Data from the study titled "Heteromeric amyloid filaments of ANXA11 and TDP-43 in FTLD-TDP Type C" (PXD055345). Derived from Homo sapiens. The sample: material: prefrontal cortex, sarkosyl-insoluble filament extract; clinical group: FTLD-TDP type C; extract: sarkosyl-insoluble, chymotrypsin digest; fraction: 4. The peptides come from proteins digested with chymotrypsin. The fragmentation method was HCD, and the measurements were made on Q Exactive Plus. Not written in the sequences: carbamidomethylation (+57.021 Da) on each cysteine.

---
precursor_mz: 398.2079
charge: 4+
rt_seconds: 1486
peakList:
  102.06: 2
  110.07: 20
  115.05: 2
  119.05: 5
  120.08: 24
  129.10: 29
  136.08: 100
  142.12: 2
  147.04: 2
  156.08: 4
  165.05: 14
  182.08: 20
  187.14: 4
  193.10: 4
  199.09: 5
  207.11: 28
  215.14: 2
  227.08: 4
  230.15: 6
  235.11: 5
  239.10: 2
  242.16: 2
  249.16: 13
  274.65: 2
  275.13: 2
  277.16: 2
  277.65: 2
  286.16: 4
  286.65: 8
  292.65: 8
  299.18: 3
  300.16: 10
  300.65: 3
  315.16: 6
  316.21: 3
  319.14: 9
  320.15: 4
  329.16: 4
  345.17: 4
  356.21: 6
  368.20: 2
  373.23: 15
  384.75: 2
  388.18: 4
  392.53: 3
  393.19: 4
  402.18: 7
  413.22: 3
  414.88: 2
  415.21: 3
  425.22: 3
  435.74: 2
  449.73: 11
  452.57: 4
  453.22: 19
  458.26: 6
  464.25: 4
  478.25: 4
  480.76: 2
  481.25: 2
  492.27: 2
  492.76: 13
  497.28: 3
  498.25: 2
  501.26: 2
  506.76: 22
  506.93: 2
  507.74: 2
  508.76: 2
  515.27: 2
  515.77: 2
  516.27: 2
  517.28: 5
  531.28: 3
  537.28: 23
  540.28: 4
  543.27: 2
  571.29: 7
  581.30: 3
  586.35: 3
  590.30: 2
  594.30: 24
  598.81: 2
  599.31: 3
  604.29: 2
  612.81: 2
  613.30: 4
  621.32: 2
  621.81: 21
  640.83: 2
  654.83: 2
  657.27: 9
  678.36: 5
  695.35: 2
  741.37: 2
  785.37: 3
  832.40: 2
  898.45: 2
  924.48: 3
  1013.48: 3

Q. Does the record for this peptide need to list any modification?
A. None.

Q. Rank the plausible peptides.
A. AYITKDLKSNHHY (0.99)

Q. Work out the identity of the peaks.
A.
y1 182.08
y2 319.14
y5 657.27
y6 785.37
y6(2+) 393.19
y7 898.45
y7(2+) 449.73
y7(3+) 300.16
y8 1013.48
y9(2+) 571.29
y10(2+) 621.81
y10(3+) 414.88
y11(2+) 678.36
y11(3+) 452.57
y12(3+) 506.93
b2 235.11
y10-18(2+) 612.81
y10-17(2+) 613.30
a2 207.11
int(TKD) 345.17
imm(H) 110.07
imm(Y) 136.08
y10(3+) 13C 415.21